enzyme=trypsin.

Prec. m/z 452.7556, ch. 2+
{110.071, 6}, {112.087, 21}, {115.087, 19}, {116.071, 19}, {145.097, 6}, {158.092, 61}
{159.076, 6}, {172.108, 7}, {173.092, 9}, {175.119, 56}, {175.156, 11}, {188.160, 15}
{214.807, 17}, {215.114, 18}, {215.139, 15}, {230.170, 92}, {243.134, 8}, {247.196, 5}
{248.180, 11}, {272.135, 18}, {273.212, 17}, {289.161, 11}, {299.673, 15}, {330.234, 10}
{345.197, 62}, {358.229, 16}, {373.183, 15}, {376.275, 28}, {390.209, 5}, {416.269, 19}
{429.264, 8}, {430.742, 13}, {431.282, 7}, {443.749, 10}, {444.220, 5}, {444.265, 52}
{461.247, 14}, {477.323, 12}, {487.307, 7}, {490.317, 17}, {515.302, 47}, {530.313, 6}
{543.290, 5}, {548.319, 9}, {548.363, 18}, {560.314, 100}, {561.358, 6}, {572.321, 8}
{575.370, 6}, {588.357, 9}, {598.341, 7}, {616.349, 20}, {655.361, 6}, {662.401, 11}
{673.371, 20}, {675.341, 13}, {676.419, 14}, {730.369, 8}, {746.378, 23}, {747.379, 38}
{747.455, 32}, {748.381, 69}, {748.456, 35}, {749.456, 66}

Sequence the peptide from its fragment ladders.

A neutral mass of 903.497 Da follows from the precursor at m/z 452.7556 with charge 2+.

Starting from water plus a proton (19.018), the y series reads from the C-terminus:
y1 175.119: +156.101 = R
y? 289.161: +114.042 = maybe N, or G + G
y? 390.209: +101.048 = T
y? 461.247: +71.038 = A
y? 560.314: +99.067 = V
The whole peptide (MH+) lies 344.19 above the last y ion, matching D with the terminal +229.16

b series, N-terminal residue first, counted from a proton (1.007):
b1 345.197: +344.190 = D with the terminal +229.16
b2 444.265: +99.068 = V
b3 515.302: +71.037 = A
b4 616.349: +101.047 = T
b5 673.371: +57.022 = G
Interval from the last b ion to the full peptide (MH+ less H2O): 213.12 = a mass that would fit G + R, or N + V

Given the precursor mass, the b ion at 673.371 and the y ion at 175.119 break bonds that are 57.02 apart: G

It matches (+229.16)-DVATGGR, which is 903.498 Da by calculation.

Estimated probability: 99%
Interpreted peaks: 175.119 is y1, 289.161 is y3, 390.209 is y4, 461.247 is y5, 560.314 is y6, 345.197 is b1, 444.265 is b2, 515.302 is b3, 616.349 is b4, 673.371 is b5, 158.092 is y1-NH3, 215.114 is y2-NH3, 272.135 is y3-NH3, 373.183 is y4-NH3, 444.220 is y5-NH3, 543.290 is y6-NH3, 598.341 is b4-H2O, 655.361 is b5-H2O, 416.269 is a2, 487.307 is a3, 588.357 is a4, 443.749 is precursor-H2O^2+, 145.097 is int. AT-CO, 159.076 is int. TG, 173.092 is int. AT, 112.087 is imm(R-NH3), 230.170 is cleaved tag